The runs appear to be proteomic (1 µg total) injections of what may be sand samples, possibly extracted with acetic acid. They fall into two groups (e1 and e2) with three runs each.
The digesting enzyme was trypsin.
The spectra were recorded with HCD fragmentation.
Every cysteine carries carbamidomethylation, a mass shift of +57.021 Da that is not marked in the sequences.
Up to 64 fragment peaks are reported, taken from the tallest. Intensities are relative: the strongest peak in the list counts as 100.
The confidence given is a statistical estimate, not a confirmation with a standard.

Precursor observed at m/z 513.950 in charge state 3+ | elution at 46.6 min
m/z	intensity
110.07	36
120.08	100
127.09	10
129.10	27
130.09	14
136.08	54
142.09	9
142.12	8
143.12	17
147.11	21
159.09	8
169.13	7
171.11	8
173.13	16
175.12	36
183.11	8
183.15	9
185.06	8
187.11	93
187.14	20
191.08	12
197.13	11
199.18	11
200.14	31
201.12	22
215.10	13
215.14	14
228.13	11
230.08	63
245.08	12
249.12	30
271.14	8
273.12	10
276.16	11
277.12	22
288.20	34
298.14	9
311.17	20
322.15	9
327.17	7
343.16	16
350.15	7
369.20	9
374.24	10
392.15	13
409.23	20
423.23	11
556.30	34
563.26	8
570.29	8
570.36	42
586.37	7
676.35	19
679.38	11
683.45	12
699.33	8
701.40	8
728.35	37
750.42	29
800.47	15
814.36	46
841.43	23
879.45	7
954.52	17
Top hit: ITTNGVLLGDFPHR
Probability correct: 0.99
PTMs: none | Chemical formula: C69H110N20O20 | Share of listed intensity explained: 28% | Backbone bonds with an ion: 7 of 13 | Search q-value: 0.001 | Measured neutral mass: 1538.828 Da | Peptide ends: one end was not made by the enzyme | Order taken from the database: I1-T2, T3-V6, G9-D10, P12-H13
Assignments:
ion	m/z
Imm-H	110.07
Imm-F	120.08
y1	175.12
a2	187.14
b2-H2O	197.13
b2	215.14
internal NGV	271.14
internal TNG	273.12
y3	409.23
y4	556.30
y6	728.35
y7	841.43
y8	954.52